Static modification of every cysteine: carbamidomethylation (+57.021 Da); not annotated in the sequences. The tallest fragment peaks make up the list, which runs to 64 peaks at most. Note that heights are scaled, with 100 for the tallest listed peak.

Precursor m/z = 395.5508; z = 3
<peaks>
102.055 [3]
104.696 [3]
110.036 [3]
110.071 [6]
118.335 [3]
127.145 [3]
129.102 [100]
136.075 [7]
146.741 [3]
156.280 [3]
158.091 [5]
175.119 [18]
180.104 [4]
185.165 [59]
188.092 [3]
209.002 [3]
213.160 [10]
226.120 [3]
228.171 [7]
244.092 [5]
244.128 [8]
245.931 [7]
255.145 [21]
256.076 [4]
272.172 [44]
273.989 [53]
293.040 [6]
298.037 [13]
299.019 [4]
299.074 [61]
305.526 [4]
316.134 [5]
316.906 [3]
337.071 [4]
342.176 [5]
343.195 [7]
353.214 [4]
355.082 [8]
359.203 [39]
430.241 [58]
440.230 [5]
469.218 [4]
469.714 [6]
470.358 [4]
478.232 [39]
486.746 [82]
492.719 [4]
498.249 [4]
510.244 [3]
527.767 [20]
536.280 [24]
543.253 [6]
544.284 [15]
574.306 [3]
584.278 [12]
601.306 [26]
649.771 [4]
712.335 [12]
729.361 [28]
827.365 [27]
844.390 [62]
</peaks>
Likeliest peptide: LVKDQGNASPR
Confidence in the match: 99%
Close rivals: none
Error: -0.3 ppm
Cleavages seen: 10 of 10
From protein: Protein transport protein Sec24C (SEC24C, P53992)
Precursor neutral mass: 1183.631 Da
Annotation:
<peaks>
102.055 [3] "?"
104.696 [3] "?"
110.036 [3] "?"
110.071 [6] "?"
118.335 [3] "?"
127.145 [3] "?"
129.102 [100] "?"
136.075 [7] "?"
146.741 [3] "?"
156.280 [3] "?"
158.091 [5] "y1-NH3"
175.119 [18] "y1"
180.104 [4] "y3²⁺"
185.165 [59] "a2"
188.092 [3] "?"
209.002 [3] "?"
213.160 [10] "b2"
226.120 [3] "?"
228.171 [7] "internal VK"
244.092 [5] "internal DQ"
244.128 [8] "internal KD"
245.931 [7] "?"
255.145 [21] "y2-NH3"
256.076 [4] "?"
272.172 [44] "y2"
273.989 [53] "?"
293.040 [6] "?"
298.037 [13] "?"
299.019 [4] "?"
299.074 [61] "?"
305.526 [4] "?"
316.134 [5] "?"
316.906 [3] "?"
337.071 [4] "?"
342.176 [5] "y3-NH3"
343.195 [7] "internal VKD"
353.214 [4] "?"
355.082 [8] "?"
359.203 [39] "y3"
430.241 [58] "y4"
440.230 [5] "?"
469.218 [4] "?"
469.714 [6] "?"
470.358 [4] "?"
478.232 [39] "y9-NH3²⁺"
486.746 [82] "y9²⁺"
492.719 [4] "?"
498.249 [4] "?"
510.244 [3] "?"
527.767 [20] "y10-NH3²⁺"
536.280 [24] "y10²⁺"
543.253 [6] "?"
544.284 [15] "y5"
574.306 [3] "?"
584.278 [12] "y6-NH3"
601.306 [26] "y6"
649.771 [4] "?"
712.335 [12] "y7-NH3"
729.361 [28] "y7"
827.365 [27] "y8-NH3"
844.390 [62] "y8"
</peaks>

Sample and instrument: The biological source of the sample is Homo sapiens. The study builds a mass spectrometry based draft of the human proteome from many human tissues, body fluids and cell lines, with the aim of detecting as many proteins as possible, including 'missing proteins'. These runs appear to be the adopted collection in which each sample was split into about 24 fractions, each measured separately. Fragmentation was carried out by HCD.